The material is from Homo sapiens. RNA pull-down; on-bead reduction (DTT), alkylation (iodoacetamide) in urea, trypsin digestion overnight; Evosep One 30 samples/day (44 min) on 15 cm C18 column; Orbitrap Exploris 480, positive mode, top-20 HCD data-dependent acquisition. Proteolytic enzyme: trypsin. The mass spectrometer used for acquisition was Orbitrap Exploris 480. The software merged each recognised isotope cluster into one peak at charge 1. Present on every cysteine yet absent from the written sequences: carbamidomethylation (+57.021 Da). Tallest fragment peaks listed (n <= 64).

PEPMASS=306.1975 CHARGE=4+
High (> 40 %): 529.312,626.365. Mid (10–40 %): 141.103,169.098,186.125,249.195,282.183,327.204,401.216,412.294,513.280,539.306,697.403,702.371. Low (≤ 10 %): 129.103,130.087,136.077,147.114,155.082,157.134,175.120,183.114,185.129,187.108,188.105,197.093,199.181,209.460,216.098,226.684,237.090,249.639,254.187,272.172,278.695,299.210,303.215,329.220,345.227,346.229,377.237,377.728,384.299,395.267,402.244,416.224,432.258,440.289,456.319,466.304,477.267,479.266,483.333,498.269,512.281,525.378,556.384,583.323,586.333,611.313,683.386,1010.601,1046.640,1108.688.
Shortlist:
- LAPLTTPKPRK (fairly high)
Mods: none
Calculated mass: 1220.7605 Da
Bonds covered: 6 of 10
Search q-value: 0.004
Source protein: Specifically androgen-regulated gene protein (SARG, Q9BW04)
Position in protein: 290-300
Order not fixed by the main ion series: T5-P9
Explained peaks:
129.10: y1-H2O
130.09: y1-NH3
147.11: y1
157.13: a2
185.13: b2
254.19: a3
282.18: b3
303.22: y2
395.27: b4
1108.69: y10